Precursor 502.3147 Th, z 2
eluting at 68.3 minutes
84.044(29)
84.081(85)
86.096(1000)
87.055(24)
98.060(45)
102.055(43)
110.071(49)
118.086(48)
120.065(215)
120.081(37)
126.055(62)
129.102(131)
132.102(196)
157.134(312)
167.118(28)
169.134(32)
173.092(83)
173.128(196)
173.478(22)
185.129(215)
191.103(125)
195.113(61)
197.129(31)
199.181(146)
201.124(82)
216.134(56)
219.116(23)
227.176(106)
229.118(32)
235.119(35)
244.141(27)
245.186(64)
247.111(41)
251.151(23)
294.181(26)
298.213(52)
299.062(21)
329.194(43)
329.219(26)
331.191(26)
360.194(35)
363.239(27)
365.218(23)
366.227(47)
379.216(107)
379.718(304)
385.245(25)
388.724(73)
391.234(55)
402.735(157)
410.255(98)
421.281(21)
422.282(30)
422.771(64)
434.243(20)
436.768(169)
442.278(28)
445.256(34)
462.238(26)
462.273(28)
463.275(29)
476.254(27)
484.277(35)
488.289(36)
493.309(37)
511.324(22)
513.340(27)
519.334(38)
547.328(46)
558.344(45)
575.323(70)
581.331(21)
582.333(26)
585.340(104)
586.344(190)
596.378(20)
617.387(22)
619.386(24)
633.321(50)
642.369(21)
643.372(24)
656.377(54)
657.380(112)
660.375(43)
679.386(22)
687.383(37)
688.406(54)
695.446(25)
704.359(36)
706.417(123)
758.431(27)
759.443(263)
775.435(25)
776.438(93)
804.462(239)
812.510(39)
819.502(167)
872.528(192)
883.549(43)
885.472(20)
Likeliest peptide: ALLSKM[Oxidation]VLI - 0.99
Theoretical neutral mass: 1002.6147 Da | Mass error: +0.1 ppm | Intensity explained: 45% | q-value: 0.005 | From protein: E3 ubiquitin-protein ligase listerin (LTN1, O94822) | Organism: Homo sapiens
Ions assigned: 84.081 -> Imm-K-NH3, 86.096 -> Imm-L/I, 132.102 -> y1, 157.134 -> a2, 167.118 -> b2-H2O, 185.129 -> b2, 227.176 -> y2-H2O, 245.186 -> y2, 298.213 -> b3, 329.219 -> int LSK, 360.194 -> int M[Oxidation]VL, 385.245 -> b4, 410.255 -> y7 2+, 436.768 -> b8 2+, 462.238 -> int SKM[Oxidation]V, 476.254 -> int LSKM[Oxidation], 488.289 -> int KM[Oxidation]VL, 493.309 -> prec-H2O 2+, 513.340 -> b5, 596.378 -> b6-CH4SO, 619.386 -> y5, 642.369 -> b6-H2O, 660.375 -> b6, 688.406 -> y6-H2O, 695.446 -> b7-CH4SO, 706.417 -> y6, 759.443 -> b7, 819.502 -> y7, 872.528 -> b8

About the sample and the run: The analysed material came from Homo sapiens. The sample: run type: fraction series; strain: SK-N-MC expressing HLA-A*02:01; material: cells; health: Ewing sarcoma; treatment: interferon gamma; dose: 100 IU/mL; time: 24 h; extract: HLA class I peptides (bb7.2 immunoprecipitation); fraction: 6. These are peptides measured without any protease digest. These are HCD spectra acquired on Orbitrap Fusion.